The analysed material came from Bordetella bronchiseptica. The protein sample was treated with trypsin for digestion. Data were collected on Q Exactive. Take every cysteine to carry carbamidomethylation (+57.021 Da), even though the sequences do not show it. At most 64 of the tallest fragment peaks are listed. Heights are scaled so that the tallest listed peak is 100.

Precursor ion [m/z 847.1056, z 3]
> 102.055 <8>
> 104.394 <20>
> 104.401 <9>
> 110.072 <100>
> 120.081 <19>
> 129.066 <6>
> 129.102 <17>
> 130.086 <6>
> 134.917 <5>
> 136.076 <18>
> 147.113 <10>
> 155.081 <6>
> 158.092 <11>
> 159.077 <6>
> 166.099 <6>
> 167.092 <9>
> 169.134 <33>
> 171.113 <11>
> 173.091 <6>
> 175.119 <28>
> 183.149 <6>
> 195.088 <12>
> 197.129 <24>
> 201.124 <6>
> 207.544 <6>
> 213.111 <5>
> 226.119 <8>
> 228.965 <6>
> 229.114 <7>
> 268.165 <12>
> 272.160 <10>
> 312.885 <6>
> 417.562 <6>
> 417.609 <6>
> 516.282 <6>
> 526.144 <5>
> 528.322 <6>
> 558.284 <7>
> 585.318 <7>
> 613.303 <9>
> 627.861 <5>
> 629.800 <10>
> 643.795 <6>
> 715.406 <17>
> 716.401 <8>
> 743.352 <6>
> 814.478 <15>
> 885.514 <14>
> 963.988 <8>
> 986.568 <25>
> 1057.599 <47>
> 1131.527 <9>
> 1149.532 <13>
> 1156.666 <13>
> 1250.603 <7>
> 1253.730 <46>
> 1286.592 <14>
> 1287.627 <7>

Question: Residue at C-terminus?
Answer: Arginine (R)

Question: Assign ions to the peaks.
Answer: 175.119 [y1]; 715.406 [y6]; 814.478 [y7]; 885.514 [y8]; 986.568 [y9]; 1057.599 [y10]; 1156.666 [y11]; 1253.730 [y12]; 171.113 [b2]; 272.160 [b3]; 613.303 [b6]; 1149.532 [b12]; 1286.592 [b13]; 643.795 [b13++]; 158.092 [y1-NH3]; 1131.527 [b12-H2O]; 155.081 [TA-H2O internal]; 159.077 [GT internal]; 167.092 [GH-CO internal]; 169.134 [PV-CO internal]; 173.091 [TA internal]; 195.088 [GH internal]; 197.129 [PV internal]; 268.165 [PVA internal]; 102.055 [imm. E]; 110.072 [imm. H]; 120.081 [imm. F]; 136.076 [imm. Y]

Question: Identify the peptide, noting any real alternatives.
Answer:
* LGTFGHGYTASGHPVATAVALENLR, 99%

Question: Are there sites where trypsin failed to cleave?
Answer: No missed sites.

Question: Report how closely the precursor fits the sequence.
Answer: The expected m/z is 847.1066, making the error -1.2 ppm.

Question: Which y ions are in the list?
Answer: y1, y6, y7, y8, y9, y10, y11 and y12.